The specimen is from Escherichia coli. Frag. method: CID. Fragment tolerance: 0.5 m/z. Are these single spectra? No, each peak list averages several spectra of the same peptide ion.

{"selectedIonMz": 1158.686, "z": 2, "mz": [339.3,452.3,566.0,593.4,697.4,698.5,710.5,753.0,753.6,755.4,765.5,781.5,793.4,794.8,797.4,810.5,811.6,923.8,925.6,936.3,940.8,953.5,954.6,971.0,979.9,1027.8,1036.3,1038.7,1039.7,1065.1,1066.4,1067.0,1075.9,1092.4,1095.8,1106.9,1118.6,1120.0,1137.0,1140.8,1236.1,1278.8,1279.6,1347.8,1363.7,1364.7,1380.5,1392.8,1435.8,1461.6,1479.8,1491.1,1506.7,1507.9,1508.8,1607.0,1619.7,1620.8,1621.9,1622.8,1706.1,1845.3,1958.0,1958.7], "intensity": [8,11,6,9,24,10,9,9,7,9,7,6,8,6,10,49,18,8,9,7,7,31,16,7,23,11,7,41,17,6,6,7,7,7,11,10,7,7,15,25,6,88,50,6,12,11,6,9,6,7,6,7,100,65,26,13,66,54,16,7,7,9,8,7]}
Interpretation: AGGAGALLVSRPLDIDLPQLIVK
Posterior probability: 0.99
Competing matches: none
Share of listed intensity explained: 60%; Bonds covered: 11 of 22; Stretches of unproven order: A1-G3, A4-L8, P12-D14, P18-L20, V22-K23
Peak assignments: b16 (1506.7) | b14 (1278.8) | b17 (1619.7) | b17 M+1 (1620.8) | y7 (810.5) | y9 (1038.7) | b11 (953.5) | y6 (697.4) | b20^2 (979.9) | y7 M+1 (811.6) | y9 M+1 (1039.7) | b11 M+1 (954.6) | y14 (1607.0) | y12 (1363.7) | y12 M+1 (1364.7) | y6 M+1 (698.5) | b10 (797.4) | b8-H2O (593.4) | y8 (925.6) | b9 (710.5) | b20 (1958.0) | y7-NH3 (793.4) | b21^2 (1036.3) | b11-NH3 (936.3) | y15 (1706.1) | y20^2 (1066.4)